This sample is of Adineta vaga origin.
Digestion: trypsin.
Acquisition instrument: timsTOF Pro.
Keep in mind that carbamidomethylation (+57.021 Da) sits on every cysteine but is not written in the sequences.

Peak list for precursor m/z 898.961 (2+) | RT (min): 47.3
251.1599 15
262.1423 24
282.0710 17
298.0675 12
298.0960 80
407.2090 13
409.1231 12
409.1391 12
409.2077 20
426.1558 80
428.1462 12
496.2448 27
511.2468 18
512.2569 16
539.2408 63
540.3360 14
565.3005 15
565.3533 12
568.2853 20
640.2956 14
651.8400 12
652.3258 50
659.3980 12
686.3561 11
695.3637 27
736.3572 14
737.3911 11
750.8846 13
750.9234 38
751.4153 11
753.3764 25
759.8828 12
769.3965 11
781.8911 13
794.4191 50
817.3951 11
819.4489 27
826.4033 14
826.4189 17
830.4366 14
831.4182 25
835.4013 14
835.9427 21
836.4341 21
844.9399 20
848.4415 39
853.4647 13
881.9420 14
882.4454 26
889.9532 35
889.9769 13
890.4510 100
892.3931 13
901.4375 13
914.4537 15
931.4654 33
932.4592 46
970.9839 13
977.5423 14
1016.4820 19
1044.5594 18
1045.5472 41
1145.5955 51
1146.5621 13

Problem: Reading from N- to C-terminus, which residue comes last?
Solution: Lysine (K)

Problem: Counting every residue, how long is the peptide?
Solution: 15 residues.

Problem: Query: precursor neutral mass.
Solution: 1795.907 Da, obtained as 2 × (m/z − 1.00728).

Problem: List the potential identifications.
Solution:
1) CHQLLTIHNLASFDK 99%

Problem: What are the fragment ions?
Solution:
| m/z | ion |
|---|---|
| 262.1423 | y2 |
| 298.0960 | b2 |
| 409.1231 | b3-NH3 |
| 409.2077 | y3 |
| 426.1558 | b3 |
| 496.2448 | y4 |
| 511.2468 | a4 |
| 539.2408 | b4 |
| 652.3258 | b5 |
| 686.3561 | b12-NH3 2+ |
| 736.3572 | b6-NH3 |
| 753.3764 | b6 |
| 759.8828 | b13-NH3 2+ |
| 794.4191 | y7 |
| 817.3951 | b14-NH3 2+ |
| 848.4415 | b7-H2O |
| 889.9532 | p-H2O 2+ |
| 890.4510 | p-NH3 2+ |
| 914.4537 | y8-NH3 |
| 931.4654 | y8 |
| 1044.5594 | y9 |
| 1145.5955 | y10 |

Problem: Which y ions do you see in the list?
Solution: y2, y3, y4, y7, y8, y9 and y10.

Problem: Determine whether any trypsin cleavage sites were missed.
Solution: Zero missed sites.

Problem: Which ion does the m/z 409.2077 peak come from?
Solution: The peak at m/z 409.2077 comes from y3, that is, the last 3 residues (FDK), charge 1+.

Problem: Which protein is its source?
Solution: TIR domain-containing protein (EDS130_LOCUS4936, A0A813T0Z6, Adineta ricciae), residues 301 to 315; number of other genes with the same peptide: 4.